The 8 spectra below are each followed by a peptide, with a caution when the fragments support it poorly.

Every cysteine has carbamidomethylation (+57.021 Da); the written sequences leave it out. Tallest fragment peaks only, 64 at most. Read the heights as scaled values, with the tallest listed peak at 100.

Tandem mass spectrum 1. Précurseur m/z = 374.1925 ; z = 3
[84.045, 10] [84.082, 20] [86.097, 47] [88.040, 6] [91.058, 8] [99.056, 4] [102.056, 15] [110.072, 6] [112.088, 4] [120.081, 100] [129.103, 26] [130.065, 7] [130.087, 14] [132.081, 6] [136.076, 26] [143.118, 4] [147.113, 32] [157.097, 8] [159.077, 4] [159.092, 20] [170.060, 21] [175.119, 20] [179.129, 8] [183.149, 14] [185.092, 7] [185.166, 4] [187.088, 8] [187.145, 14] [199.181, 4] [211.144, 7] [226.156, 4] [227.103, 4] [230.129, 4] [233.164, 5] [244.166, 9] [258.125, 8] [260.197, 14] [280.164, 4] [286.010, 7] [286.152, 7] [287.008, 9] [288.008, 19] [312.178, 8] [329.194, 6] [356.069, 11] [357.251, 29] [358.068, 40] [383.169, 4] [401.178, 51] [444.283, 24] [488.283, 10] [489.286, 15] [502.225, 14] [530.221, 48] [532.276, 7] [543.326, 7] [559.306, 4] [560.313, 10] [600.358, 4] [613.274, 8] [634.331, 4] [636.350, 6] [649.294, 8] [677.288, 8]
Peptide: REDEFSPLK
Confidence: secure
Matched peaks:
[84.045, 10][imm E-18] [84.082, 20][imm K-17] [86.097, 47][imm L/I] [88.040, 6][imm D] [91.058, 8][?] [99.056, 4][?] [102.056, 15][imm E] [110.072, 6][?] [112.088, 4][imm R-17] [120.081, 100][imm F] [129.103, 26][y1-18] [130.065, 7][?] [130.087, 14][y1-17] [132.081, 6][?] [136.076, 26][?] [143.118, 4][?] [147.113, 32][y1] [157.097, 8][internal-SP-28] [159.077, 4][?] [159.092, 20][?] [170.060, 21][?] [175.119, 20][?] [179.129, 8][y3^2+] [183.149, 14][internal-PL-28] [185.092, 7][internal-SP] [185.166, 4][?] [187.088, 8][?] [187.145, 14][?] [199.181, 4][?] [211.144, 7][internal-PL] [226.156, 4][?] [227.103, 4][?] [230.129, 4][?] [233.164, 5][?] [244.166, 9][?] [258.125, 8][?] [260.197, 14][y2] [280.164, 4][?] [286.010, 7][?] [286.152, 7][b2] [287.008, 9][?] [288.008, 19][?] [312.178, 8][?] [329.194, 6][?] [356.069, 11][?] [357.251, 29][y3] [358.068, 40][?] [383.169, 4][b3-18] [401.178, 51][b3] [444.283, 24][y4] [488.283, 10][?] [489.286, 15][?] [502.225, 14][a4] [530.221, 48][b4] [532.276, 7][?] [543.326, 7][?] [559.306, 4][?] [560.313, 10][?] [600.358, 4][?] [613.274, 8][?] [634.331, 4][?] [636.350, 6][?] [649.294, 8][a5] [677.288, 8][b5]

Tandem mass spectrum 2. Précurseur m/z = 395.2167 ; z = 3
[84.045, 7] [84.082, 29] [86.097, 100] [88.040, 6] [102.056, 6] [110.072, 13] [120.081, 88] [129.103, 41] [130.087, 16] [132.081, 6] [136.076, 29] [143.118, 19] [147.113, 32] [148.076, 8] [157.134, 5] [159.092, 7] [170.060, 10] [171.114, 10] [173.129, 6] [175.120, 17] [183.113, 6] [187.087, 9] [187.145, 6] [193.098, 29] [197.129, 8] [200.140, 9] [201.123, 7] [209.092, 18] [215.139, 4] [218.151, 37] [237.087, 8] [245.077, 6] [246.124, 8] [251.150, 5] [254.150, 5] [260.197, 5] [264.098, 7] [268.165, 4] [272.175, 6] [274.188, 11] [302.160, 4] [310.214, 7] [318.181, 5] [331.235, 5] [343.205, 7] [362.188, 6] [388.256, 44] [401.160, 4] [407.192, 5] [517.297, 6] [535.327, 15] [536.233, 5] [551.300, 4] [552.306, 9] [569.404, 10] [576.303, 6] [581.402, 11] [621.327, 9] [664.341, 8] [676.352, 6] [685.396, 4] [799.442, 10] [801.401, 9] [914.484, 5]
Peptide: YKDELFGIAK
Confidence: secure
Matched peaks:
[84.045, 7][imm E-18] [84.082, 29][imm K-17] [86.097, 100][imm L/I] [88.040, 6][imm D] [102.056, 6][imm E] [110.072, 13][?] [120.081, 88][imm F] [129.103, 41][y1-18] [130.087, 16][y1-17] [132.081, 6][?] [136.076, 29][imm Y] [143.118, 19][internal-GI-28] [147.113, 32][y1] [148.076, 8][?] [157.134, 5][?] [159.092, 7][?] [170.060, 10][?] [171.114, 10][internal-GI] [173.129, 6][?] [175.120, 17][?] [183.113, 6][?] [187.087, 9][?] [187.145, 6][?] [193.098, 29][?] [197.129, 8][?] [200.140, 9][y2-18] [201.123, 7][y2-17] [209.092, 18][?] [215.139, 4][?] [218.151, 37][y2] [237.087, 8][?] [245.077, 6][internal-DE] [246.124, 8][?] [251.150, 5][?] [254.150, 5][?] [260.197, 5][?] [264.098, 7][?] [268.165, 4][y5^2+] [272.175, 6][?] [274.188, 11][?] [302.160, 4][?] [310.214, 7][?] [318.181, 5][internal-LFG] [331.235, 5][y3] [343.205, 7][?] [362.188, 6][?] [388.256, 44][y4] [401.160, 4][?] [407.192, 5][b3] [517.297, 6][?] [535.327, 15][y5] [536.233, 5][b4] [551.300, 4][?] [552.306, 9][?] [569.404, 10][?] [576.303, 6][?] [581.402, 11][?] [621.327, 9][?] [664.341, 8][?] [676.352, 6][?] [685.396, 4][?] [799.442, 10][?] [801.401, 9][?] [914.484, 5][?]

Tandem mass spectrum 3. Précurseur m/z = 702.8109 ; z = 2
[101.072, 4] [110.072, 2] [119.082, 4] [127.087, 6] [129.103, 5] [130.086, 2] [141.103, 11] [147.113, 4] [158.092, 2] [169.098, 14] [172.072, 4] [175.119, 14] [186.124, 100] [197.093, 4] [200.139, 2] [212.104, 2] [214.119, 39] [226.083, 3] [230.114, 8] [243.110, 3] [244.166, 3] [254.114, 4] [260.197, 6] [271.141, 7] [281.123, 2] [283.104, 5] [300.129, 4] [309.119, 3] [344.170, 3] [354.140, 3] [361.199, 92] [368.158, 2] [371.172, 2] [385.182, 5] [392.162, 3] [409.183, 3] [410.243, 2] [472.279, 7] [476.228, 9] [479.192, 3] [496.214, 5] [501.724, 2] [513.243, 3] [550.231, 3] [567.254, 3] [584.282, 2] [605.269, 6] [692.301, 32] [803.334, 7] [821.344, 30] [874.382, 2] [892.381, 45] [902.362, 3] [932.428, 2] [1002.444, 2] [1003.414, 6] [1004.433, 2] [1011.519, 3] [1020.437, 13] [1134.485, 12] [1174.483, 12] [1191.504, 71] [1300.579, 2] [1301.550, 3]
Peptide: NVGNQAESEDWR
Confidence: secure
Matched peaks:
[101.072, 4][imm Q] [110.072, 2][?] [119.082, 4][?] [127.087, 6][?] [129.103, 5][?] [130.086, 2][?] [141.103, 11][?] [147.113, 4][?] [158.092, 2][y1-17] [169.098, 14][?] [172.072, 4][internal-GN] [175.119, 14][y1] [186.124, 100][a2] [197.093, 4][b2-17] [200.139, 2][?] [212.104, 2][?] [214.119, 39][b2] [226.083, 3][?] [230.114, 8][?] [243.110, 3][internal-NQ] [244.166, 3][?] [254.114, 4][b3-17] [260.197, 6][?] [271.141, 7][b3] [281.123, 2][?] [283.104, 5][?] [300.129, 4][internal-GNQ] [309.119, 3][?] [344.170, 3][y2-17] [354.140, 3][?] [361.199, 92][y2] [368.158, 2][b4-17] [371.172, 2][?] [385.182, 5][b4] [392.162, 3][?] [409.183, 3][?] [410.243, 2][?] [472.279, 7][?] [476.228, 9][y3] [479.192, 3][?] [496.214, 5][b5-17] [501.724, 2][y8-18^2+] [513.243, 3][b5] [550.231, 3][?] [567.254, 3][b6-17] [584.282, 2][b6] [605.269, 6][y4] [692.301, 32][y5] [803.334, 7][y6-18] [821.344, 30][y6] [874.382, 2][?] [892.381, 45][y7] [902.362, 3][?] [932.428, 2][?] [1002.444, 2][?] [1003.414, 6][y8-17] [1004.433, 2][?] [1011.519, 3][?] [1020.437, 13][y8] [1134.485, 12][y9] [1174.483, 12][y10-17] [1191.504, 71][y10] [1300.579, 2][?] [1301.550, 3][?]

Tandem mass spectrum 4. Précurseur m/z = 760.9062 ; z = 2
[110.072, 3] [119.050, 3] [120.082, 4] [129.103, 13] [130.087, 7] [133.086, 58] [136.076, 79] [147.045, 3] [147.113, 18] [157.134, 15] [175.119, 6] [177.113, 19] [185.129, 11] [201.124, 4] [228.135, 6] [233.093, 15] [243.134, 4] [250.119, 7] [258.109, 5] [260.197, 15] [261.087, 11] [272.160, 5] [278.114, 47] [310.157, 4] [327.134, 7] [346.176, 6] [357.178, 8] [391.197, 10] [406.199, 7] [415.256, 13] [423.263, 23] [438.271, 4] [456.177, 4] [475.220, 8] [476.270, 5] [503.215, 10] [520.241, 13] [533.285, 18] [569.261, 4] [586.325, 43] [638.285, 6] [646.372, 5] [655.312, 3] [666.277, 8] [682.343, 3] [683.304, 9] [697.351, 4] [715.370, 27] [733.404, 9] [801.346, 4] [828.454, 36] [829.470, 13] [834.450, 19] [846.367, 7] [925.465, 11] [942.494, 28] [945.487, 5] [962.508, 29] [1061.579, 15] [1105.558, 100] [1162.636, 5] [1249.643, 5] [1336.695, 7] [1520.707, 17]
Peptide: AISSTVQTSLGPFGR
Confidence: secure
Matched peaks:
[110.072, 3][?] [119.050, 3][?] [120.082, 4][imm F] [129.103, 13][?] [130.087, 7][?] [133.086, 58][?] [136.076, 79][?] [147.045, 3][?] [147.113, 18][?] [157.134, 15][a2] [175.119, 6][y1] [177.113, 19][?] [185.129, 11][b2] [201.124, 4][?] [228.135, 6][?] [233.093, 15][?] [243.134, 4][?] [250.119, 7][?] [258.109, 5][?] [260.197, 15][?] [261.087, 11][?] [272.160, 5][b3] [278.114, 47][?] [310.157, 4][?] [327.134, 7][?] [346.176, 6][?] [357.178, 8][?] [391.197, 10][?] [406.199, 7][?] [415.256, 13][?] [423.263, 23][?] [438.271, 4][?] [456.177, 4][?] [475.220, 8][?] [476.270, 5][y4] [503.215, 10][?] [520.241, 13][?] [533.285, 18][y5] [569.261, 4][?] [586.325, 43][?] [638.285, 6][?] [646.372, 5][y6] [655.312, 3][?] [666.277, 8][?] [682.343, 3][?] [683.304, 9][?] [697.351, 4][?] [715.370, 27][?] [733.404, 9][y7] [801.346, 4][?] [828.454, 36][?] [829.470, 13][?] [834.450, 19][y8] [846.367, 7][?] [925.465, 11][?] [942.494, 28][?] [945.487, 5][y9-17] [962.508, 29][y9] [1061.579, 15][y10] [1105.558, 100][?] [1162.636, 5][y11] [1249.643, 5][y12] [1336.695, 7][y13] [1520.707, 17][?]

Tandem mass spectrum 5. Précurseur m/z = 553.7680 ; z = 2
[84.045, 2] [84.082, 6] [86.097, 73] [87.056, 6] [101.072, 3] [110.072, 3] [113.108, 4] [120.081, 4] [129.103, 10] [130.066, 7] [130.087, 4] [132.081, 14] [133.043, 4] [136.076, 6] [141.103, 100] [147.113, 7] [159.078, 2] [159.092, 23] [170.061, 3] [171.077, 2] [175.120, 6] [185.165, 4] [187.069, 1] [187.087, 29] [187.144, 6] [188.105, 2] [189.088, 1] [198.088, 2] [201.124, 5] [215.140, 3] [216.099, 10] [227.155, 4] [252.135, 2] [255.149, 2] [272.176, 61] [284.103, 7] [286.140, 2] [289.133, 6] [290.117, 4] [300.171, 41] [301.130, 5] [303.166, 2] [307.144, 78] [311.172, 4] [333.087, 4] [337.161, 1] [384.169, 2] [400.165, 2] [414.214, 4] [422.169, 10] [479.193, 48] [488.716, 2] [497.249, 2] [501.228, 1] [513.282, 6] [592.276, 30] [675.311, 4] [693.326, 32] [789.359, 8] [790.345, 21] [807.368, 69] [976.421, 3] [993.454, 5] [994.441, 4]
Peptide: LWNTLGDCK
Confidence: secure
Matched peaks:
[84.045, 2][?] [84.082, 6][imm K-17] [86.097, 73][imm L/I] [87.056, 6][imm N] [101.072, 3][?] [110.072, 3][?] [113.108, 4][?] [120.081, 4][?] [129.103, 10][y1-18] [130.066, 7][?] [130.087, 4][y1-17] [132.081, 14][?] [133.043, 4][imm C(cam)] [136.076, 6][?] [141.103, 100][?] [147.113, 7][y1] [159.078, 2][?] [159.092, 23][imm W] [170.061, 3][?] [171.077, 2][?] [175.120, 6][?] [185.165, 4][?] [187.069, 1][?] [187.087, 29][?] [187.144, 6][internal-TL-28] [188.105, 2][internal-NT-28] [189.088, 1][?] [198.088, 2][internal-NT-18] [201.124, 5][?] [215.140, 3][internal-TL] [216.099, 10][internal-NT] [227.155, 4][?] [252.135, 2][?] [255.149, 2][?] [272.176, 61][a2] [284.103, 7][?] [286.140, 2][internal-LGD] [289.133, 6][y2-18] [290.117, 4][y2-17] [300.171, 41][b2] [301.130, 5][internal-WN] [303.166, 2][?] [307.144, 78][y2] [311.172, 4][?] [333.087, 4][internal-GDC] [337.161, 1][?] [384.169, 2][?] [400.165, 2][?] [414.214, 4][b3] [422.169, 10][y3] [479.193, 48][y4] [488.716, 2][y8-17^2+] [497.249, 2][b4-18] [501.228, 1][?] [513.282, 6][?] [592.276, 30][y5] [675.311, 4][y6-18] [693.326, 32][y6] [789.359, 8][y7-18] [790.345, 21][y7-17] [807.368, 69][y7] [976.421, 3][y8-17] [993.454, 5][y8] [994.441, 4][?]

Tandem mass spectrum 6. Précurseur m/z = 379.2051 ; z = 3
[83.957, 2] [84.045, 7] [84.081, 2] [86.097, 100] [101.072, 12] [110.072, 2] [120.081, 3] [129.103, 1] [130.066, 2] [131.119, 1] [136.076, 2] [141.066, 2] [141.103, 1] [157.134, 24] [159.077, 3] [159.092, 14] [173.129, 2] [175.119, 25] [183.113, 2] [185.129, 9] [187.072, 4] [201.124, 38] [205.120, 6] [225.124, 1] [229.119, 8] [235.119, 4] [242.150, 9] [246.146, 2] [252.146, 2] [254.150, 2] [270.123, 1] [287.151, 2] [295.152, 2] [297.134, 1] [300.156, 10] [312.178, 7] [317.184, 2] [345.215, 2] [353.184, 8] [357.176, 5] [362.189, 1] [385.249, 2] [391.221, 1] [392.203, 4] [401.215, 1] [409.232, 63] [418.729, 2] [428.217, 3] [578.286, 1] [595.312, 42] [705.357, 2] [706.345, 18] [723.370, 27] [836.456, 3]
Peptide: LADIQWPHR
Confidence: secure
Matched peaks:
[83.957, 2][?] [84.045, 7][imm Q-17] [84.081, 2][?] [86.097, 100][imm L/I] [101.072, 12][imm Q] [110.072, 2][imm H] [120.081, 3][?] [129.103, 1][?] [130.066, 2][?] [131.119, 1][?] [136.076, 2][?] [141.066, 2][?] [141.103, 1][?] [157.134, 24][a2] [159.077, 3][internal-AD-28] [159.092, 14][imm W] [173.129, 2][?] [175.119, 25][y1] [183.113, 2][?] [185.129, 9][b2] [187.072, 4][internal-AD] [201.124, 38][internal-DI-28] [205.120, 6][y3^2+] [225.124, 1][?] [229.119, 8][internal-DI] [235.119, 4][internal-PH] [242.150, 9][internal-IQ] [246.146, 2][?] [252.146, 2][?] [254.150, 2][?] [270.123, 1][?] [287.151, 2][?] [295.152, 2][y2-17] [297.134, 1][?] [300.156, 10][b3] [312.178, 7][y2] [317.184, 2][?] [345.215, 2][?] [353.184, 8][?] [357.176, 5][internal-DIQ] [362.189, 1][y5^2+] [385.249, 2][?] [391.221, 1][y3-18] [392.203, 4][y3-17] [401.215, 1][?] [409.232, 63][y3] [418.729, 2][y6^2+] [428.217, 3][internal-ADIQ] [578.286, 1][y4-17] [595.312, 42][y4] [705.357, 2][?] [706.345, 18][y5-17] [723.370, 27][y5] [836.456, 3][y6]

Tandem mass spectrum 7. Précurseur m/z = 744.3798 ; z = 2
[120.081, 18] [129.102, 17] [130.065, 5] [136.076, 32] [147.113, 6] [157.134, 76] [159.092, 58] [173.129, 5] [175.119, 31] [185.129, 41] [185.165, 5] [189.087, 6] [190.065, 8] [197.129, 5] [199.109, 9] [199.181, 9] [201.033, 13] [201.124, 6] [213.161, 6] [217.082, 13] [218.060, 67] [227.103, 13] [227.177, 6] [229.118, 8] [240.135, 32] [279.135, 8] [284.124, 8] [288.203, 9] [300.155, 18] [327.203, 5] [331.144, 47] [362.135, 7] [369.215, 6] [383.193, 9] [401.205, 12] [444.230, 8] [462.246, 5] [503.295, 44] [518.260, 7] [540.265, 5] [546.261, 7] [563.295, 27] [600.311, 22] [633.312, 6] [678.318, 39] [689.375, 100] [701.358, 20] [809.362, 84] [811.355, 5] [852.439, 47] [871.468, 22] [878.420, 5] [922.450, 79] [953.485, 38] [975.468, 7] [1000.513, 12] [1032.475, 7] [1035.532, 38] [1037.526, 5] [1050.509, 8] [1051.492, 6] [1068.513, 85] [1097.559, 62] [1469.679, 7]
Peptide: WMVVVGISQQQGR
Confidence: uncertain
Next best: TPMTDTFKFSRR with an M+1 precursor [outside chance]
Matched peaks (best match):
[120.081, 18][?] [129.102, 17][?] [130.065, 5][?] [136.076, 32][?] [147.113, 6][?] [157.134, 76][?] [159.092, 58][imm W] [173.129, 5][?] [175.119, 31][y1] [185.129, 41][?] [185.165, 5][?] [189.087, 6][?] [190.065, 8][?] [197.129, 5][?] [199.109, 9][?] [199.181, 9][?] [201.033, 13][?] [201.124, 6][?] [213.161, 6][?] [217.082, 13][?] [218.060, 67][?] [227.103, 13][?] [227.177, 6][?] [229.118, 8][?] [240.135, 32][?] [279.135, 8][?] [284.124, 8][?] [288.203, 9][?] [300.155, 18][?] [327.203, 5][?] [331.144, 47][?] [362.135, 7][?] [369.215, 6][?] [383.193, 9][?] [401.205, 12][?] [444.230, 8][?] [462.246, 5][?] [503.295, 44][?] [518.260, 7][?] [540.265, 5][?] [546.261, 7][?] [563.295, 27][?] [600.311, 22][?] [633.312, 6][?] [678.318, 39][?] [689.375, 100][?] [701.358, 20][?] [809.362, 84][?] [811.355, 5][?] [852.439, 47][?] [871.468, 22][?] [878.420, 5][?] [922.450, 79][?] [953.485, 38][?] [975.468, 7][?] [1000.513, 12][b9] [1032.475, 7][?] [1035.532, 38][?] [1037.526, 5][?] [1050.509, 8][?] [1051.492, 6][?] [1068.513, 85][?] [1097.559, 62][?] [1469.679, 7][?]

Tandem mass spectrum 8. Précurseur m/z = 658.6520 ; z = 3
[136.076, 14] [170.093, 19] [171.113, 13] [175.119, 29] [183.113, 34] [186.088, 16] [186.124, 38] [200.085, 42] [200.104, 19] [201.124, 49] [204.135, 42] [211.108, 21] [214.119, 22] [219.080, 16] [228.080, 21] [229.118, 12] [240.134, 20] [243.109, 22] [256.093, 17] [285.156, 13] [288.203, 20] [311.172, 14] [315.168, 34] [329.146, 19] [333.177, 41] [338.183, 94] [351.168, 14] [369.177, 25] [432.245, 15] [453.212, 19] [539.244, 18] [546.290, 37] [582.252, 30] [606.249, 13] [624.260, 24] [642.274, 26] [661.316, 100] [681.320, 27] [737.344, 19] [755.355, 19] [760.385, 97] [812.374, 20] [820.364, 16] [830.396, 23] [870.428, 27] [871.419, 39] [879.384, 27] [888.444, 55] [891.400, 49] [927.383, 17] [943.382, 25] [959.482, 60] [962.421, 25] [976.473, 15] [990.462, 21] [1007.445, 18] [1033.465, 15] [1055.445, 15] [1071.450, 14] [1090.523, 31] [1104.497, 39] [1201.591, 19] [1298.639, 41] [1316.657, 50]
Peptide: EVGTDGTLGGQAQVDNVEGK
Confidence: secure
Matched peaks:
[136.076, 14][?] [170.093, 19][?] [171.113, 13][internal-LG] [175.119, 29][?] [183.113, 34][?] [186.088, 16][internal-GQ] [186.124, 38][y2-18] [200.085, 42][?] [200.104, 19][internal-QA] [201.124, 49][a2] [204.135, 42][y2] [211.108, 21][b2-18] [214.119, 22][internal-NV] [219.080, 16][?] [228.080, 21][?] [229.118, 12][b2] [240.134, 20][?] [243.109, 22][internal-GGQ] [256.093, 17][?] [285.156, 13][?] [288.203, 20][?] [311.172, 14][?] [315.168, 34][y3-18] [329.146, 19][internal-VDN] [333.177, 41][y3] [338.183, 94][?] [351.168, 14][?] [369.177, 25][b4-18] [432.245, 15][y4] [453.212, 19][?] [539.244, 18][?] [546.290, 37][y5] [582.252, 30][?] [606.249, 13][?] [624.260, 24][?] [642.274, 26][b7-18] [661.316, 100][y6] [681.320, 27][?] [737.344, 19][?] [755.355, 19][b8-18] [760.385, 97][y7] [812.374, 20][b9-18] [820.364, 16][?] [830.396, 23][b9] [870.428, 27][y8-18] [871.419, 39][y8-17] [879.384, 27][?] [888.444, 55][y8] [891.400, 49][?] [927.383, 17][?] [943.382, 25][?] [959.482, 60][y9] [962.421, 25][?] [976.473, 15][?] [990.462, 21][?] [1007.445, 18][?] [1033.465, 15][?] [1055.445, 15][?] [1071.450, 14][?] [1090.523, 31][?] [1104.497, 39][?] [1201.591, 19][y12] [1298.639, 41][?] [1316.657, 50][?]

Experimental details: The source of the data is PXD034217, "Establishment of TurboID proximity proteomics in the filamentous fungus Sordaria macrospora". The sample was prepared from Sordaria macrospora. Protein cleavage by trypsin. The experiment used Q Exactive HF as its mass spectrometer. Where isotope peaks gave a fragment's charge, it was converted to its singly charged m/z.